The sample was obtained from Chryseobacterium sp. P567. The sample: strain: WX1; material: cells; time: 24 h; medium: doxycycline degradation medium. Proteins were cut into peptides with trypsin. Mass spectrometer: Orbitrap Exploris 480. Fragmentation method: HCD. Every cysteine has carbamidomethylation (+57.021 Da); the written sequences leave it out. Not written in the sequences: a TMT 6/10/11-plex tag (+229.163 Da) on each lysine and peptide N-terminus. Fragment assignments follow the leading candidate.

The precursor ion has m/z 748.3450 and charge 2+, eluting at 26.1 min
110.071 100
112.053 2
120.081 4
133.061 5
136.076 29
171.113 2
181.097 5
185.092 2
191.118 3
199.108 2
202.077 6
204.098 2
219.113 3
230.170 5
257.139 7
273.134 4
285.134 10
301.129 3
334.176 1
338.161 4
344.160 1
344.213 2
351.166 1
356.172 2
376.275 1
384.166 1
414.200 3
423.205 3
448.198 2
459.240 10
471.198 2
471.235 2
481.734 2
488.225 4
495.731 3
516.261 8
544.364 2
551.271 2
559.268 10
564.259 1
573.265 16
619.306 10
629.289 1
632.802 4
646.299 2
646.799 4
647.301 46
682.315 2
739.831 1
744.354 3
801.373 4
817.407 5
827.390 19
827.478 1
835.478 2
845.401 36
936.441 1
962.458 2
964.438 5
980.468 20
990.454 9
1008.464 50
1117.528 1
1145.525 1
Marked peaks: {"immonium H": 110.071, "immonium F": 120.081, "y1": 133.061, "immonium Y": 136.076, "PT-CO internal": 171.113, "PT-H2O internal": 181.097, "FA-CO internal": 191.118, "PT internal": 199.108, "y2": 204.098, "FA internal": 219.113, "intact tag": 230.170, "HF-CO internal": 257.139, "YH-CO internal": 273.134, "HF internal": 285.134, "YH internal": 301.129, "b1": 344.213, "y3": 351.166, "HFA internal": 356.172, "YHF internal": 448.198, "b2": 459.240, "y4-NH3": 471.198, "y4": 488.225, "b3": 516.261, "b8-H2O++": 564.259, "b8++": 573.265, "a4": 619.306, "b4-H2O": 629.289, "PTYHF internal": 646.299, "b9++": 646.799, "b4": 647.301, "b10++": 682.315, "prec-NH3++": 739.831, "b5": 744.354, "a6": 817.407, "b6-H2O": 827.390, "b6": 845.401, "a7": 980.468, "b7-H2O": 990.454, "b7": 1008.464, "a8": 1117.528, "b8": 1145.525}
Interpretation: NDGMPTYHFAN (prob. 99%)
Modifications: only the fixed ones; Elemental formula: C63[13C]4H95N16[15N]O20S; Monoisotopic mass: 1494.6765 Da; Mass error: -0.7 ppm; Explained intensity: 88%; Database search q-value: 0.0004; Precursor neutral mass: 1494.675 Da; Termini: one end was not made by the enzyme